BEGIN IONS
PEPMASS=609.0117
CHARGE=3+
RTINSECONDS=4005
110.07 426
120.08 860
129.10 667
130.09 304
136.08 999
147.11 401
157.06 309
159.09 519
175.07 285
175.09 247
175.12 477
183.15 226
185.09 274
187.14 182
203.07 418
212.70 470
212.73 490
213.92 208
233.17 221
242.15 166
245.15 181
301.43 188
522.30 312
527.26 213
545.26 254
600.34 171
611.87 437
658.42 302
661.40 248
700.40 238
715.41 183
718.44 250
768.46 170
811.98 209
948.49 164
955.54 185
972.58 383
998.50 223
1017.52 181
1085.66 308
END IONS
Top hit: SDSTLVHINTVIKELR (very high)
Monoisotopic mass: 1824.0105 Da
Precursor error: +1.5 ppm
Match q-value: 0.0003
Protein's organism: Danio rerio
Measured neutral mass: 1824.013 Da
Specificity: one end was not made by the enzyme
Identified fragments: 110.07 imm(H); 175.07 a2; 175.12 y1; 203.07 b2; 611.87 y10²⁺; 658.42 y5; 661.40 y11²⁺; 768.46 y13²⁺; 811.98 y14²⁺; 955.54 y8-NH3; 972.58 y8; 1085.66 y9

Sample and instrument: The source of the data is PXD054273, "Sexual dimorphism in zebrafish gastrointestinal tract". Sample: Danio rerio. Conditions of this sample: material: gastrointestinal tract. Protease for the digest: trypsin. Fragmentation was carried out by HCD, with Q Exactive HF as the instrument.